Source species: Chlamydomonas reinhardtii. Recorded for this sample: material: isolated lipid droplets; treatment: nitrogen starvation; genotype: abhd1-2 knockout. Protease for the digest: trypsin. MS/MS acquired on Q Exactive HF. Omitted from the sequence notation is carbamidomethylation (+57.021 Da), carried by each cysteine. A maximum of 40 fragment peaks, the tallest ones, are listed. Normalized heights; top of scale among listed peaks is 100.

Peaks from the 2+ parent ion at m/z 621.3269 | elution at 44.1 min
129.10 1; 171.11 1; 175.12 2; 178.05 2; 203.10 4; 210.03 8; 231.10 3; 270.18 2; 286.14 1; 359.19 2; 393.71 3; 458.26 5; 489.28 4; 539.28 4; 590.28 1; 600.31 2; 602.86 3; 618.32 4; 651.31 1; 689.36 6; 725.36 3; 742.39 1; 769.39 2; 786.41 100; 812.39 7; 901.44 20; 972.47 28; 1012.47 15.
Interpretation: LGVADPAETAAAR (0.99)
Molecular formula: C52H88N16O19
Theoretical neutral mass: 1240.6412 Da
Mass error: -1.5 ppm
Backbone bonds with an ion: 8 of 12
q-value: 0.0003
Source protein: P-type Ca(2+) transporter (CHLRE_05g242350v5, A0A2K3DSH1)
Position in protein: 461-473
Species: Chlamydomonas reinhardtii
Order not shown by the fragments: L1-G2, T9-A12
Peak labels:
y1 +R 175.12
y5 489.28
y6 +E 618.32
y7 +A 689.36
y8 +P 786.41
y8^2 393.71
y9 +D 901.44
y10 +A 972.47
b2 +LG 171.11
b3 +V 270.18
y6-H2O 600.31
y8-NH3 769.39
internal VAD 286.14
Likely also present: TEAESWYQTK, 2+, precursor 621.78. Ions: b2 231.10, y4 539.28, y5 725.36, y6 812.39, y8 1012.47